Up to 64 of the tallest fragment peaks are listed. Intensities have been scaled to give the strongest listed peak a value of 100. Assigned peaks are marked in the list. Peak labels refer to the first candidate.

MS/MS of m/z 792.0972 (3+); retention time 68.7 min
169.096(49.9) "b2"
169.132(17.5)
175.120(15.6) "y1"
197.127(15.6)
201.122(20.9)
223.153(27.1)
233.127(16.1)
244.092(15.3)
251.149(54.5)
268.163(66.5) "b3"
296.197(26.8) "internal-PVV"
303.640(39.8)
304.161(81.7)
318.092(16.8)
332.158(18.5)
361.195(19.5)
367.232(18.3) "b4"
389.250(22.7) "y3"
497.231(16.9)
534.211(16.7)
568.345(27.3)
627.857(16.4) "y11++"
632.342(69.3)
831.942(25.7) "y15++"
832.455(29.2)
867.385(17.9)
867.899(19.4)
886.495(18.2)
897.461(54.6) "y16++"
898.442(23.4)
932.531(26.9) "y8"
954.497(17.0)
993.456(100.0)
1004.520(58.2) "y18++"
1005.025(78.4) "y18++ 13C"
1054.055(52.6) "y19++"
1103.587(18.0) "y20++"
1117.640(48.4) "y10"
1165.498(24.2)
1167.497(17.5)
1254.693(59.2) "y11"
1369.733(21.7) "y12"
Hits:
- APVVTIMGHVDHGKTTLLDTLR 0.90
Modifications: none
Monoisotopic mass: 2373.2838 Da
Precursor error: -5.9 ppm
Protein: Translation initiation factor IF-2 (infB, Q8DVP9)
Residues: 420-441
Species: Streptococcus mutans

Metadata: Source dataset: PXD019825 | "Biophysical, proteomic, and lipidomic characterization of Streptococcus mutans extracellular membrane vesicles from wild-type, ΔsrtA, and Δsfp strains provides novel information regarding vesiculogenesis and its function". Sample organism: Streptococcus mutans serotype C. Experimental condition: material: cytoplasmic membrane; medium: Terleckyj defined medium; genotype: srtA deletion. Digest: trypsin. The spectra were recorded on Q Exactive HF.